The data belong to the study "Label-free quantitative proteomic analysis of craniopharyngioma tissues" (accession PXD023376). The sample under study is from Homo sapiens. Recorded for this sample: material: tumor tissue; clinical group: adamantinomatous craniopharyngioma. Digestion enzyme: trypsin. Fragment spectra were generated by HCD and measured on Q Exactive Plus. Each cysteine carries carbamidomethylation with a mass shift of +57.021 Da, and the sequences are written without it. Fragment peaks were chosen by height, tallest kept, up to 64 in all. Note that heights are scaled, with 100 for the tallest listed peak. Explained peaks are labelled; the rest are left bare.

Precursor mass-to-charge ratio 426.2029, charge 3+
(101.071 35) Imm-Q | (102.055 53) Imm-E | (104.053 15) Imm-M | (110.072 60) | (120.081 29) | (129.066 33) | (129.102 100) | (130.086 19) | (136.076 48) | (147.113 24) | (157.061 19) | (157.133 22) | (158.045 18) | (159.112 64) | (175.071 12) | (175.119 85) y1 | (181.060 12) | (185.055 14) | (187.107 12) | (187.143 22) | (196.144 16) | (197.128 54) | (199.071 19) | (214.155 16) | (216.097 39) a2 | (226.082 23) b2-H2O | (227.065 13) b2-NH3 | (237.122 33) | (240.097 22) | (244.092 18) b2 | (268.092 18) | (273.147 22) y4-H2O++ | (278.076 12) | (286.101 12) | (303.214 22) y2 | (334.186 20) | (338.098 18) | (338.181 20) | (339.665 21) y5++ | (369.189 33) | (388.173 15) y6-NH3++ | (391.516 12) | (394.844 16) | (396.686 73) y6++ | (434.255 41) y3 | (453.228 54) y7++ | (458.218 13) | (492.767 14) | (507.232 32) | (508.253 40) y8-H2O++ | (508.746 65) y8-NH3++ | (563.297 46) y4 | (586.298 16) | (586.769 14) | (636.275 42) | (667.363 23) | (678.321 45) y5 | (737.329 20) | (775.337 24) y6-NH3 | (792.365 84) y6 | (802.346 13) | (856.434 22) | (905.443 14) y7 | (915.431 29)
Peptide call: NEQINDEMKR [99%]
Modified residues: none
Monoisotopic mass: 1275.5877 Da
Intensity explained: 44%
Cleavages seen: 8 of 9
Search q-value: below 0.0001
Protein: Secretogranin-2 (SCG2, P13521)
Neutral mass: 1275.587 Da
Residues the ladder does not order: N1-E2